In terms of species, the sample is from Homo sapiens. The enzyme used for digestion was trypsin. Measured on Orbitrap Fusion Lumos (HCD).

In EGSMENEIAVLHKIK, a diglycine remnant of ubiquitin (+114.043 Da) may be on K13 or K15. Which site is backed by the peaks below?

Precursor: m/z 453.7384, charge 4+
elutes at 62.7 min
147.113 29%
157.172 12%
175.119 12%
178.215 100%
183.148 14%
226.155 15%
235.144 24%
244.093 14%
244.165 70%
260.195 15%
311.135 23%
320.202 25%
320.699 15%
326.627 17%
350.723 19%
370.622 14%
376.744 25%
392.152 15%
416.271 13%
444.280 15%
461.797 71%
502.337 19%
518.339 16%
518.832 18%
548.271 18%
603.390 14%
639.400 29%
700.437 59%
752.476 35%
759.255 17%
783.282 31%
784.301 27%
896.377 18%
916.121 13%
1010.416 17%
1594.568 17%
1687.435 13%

The modification is located at K13, i.e. EGSMENEIAVLHK[GG]IK. y1 at 147.113 and y2 at 260.195 will fit K13 but will not fit K15.

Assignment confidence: very high, 98%
Peaks accounted for: 147.113 y1 | 260.195 y2 | 320.202 y4++ | 376.744 y5++ | 461.797 y7++ | 502.337 y3 | 518.339 y8++ | 639.400 y4 | 752.476 y5